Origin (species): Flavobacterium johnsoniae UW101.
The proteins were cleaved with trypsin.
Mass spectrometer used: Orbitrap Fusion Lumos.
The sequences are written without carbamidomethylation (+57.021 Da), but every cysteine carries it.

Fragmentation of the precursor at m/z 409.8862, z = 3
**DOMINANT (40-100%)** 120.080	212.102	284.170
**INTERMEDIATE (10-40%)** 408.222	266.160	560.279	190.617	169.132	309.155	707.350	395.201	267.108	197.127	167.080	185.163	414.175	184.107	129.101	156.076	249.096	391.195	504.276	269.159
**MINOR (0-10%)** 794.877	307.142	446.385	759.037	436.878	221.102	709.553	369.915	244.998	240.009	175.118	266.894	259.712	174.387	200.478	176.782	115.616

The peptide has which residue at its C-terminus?
K (lysine).

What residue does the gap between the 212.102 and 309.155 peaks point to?
Peak-to-peak difference 97.053; matches proline (P), residue mass 97.053.

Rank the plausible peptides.
1) PNPVLFFEHK [99%]

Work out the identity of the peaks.
- 120.080: imm(F)
- 129.101: y1-H2O
- 169.132: int. PV-CO
- 184.107: a2
- 197.127: int. PV
- 212.102: b2
- 249.096: int. EH-H2O
- 266.160: y2-H2O
- 267.108: int. EH
- 284.170: y2
- 309.155: b3
- 391.195: b4-NH3
- 395.201: y3-H2O
- 408.222: b4
- 414.175: int. FEH
- 504.276: b5-NH3
- 560.279: y4
- 707.350: y5

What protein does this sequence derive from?
Dehydrogenase, E1 component (Fjoh_2840, A5FG15), residues 500 to 509.

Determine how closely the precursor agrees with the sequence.
m/z calculated: 409.8889. Resulting error: -6.5 ppm.